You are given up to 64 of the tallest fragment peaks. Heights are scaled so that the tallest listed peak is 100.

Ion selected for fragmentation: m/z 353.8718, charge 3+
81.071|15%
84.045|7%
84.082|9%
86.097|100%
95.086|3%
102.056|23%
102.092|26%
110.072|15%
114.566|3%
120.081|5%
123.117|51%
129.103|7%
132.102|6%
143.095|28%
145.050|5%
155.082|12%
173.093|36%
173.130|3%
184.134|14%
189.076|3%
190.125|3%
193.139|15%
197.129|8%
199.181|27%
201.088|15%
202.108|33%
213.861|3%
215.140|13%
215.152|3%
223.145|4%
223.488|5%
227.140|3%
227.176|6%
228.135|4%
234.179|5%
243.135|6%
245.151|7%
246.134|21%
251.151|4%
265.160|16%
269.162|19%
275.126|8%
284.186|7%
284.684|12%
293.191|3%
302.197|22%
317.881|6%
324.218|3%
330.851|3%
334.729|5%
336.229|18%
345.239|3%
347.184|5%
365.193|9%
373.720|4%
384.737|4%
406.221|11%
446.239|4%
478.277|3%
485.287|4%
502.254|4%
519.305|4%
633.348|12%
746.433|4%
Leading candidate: AELINIHHL
Confidence in the match: very strong, 99%
Elemental formula: C48H78N14O13
Calculated monoisotopic mass: 1058.5873 Da
Error: +5.9 ppm
Cleavages seen: 7 of 8
Precursor neutral mass: 1058.594 Da
Stretches of unproven order: A1-E2
Peak labels:
  84.045 imm E-H2O
  86.097 imm L/I
  102.056 imm E
  110.072 imm H
  132.102 y1
  173.093 a2
  201.088 b2
  251.151 y2-H2O
  269.162 y2
  365.193 int NIH
  373.720 y6^2+
  406.221 y3
  478.277 int INIH
  502.254 int NIHH
  519.305 y4
  633.348 y5
  746.433 y6

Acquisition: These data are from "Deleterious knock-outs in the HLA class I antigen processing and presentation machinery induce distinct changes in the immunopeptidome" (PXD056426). Organism: Homo sapiens. Keep in mind that nobody digested this sample with a protease before measuring it. Recorded with HCD fragmentation (instrument: Q Exactive HF).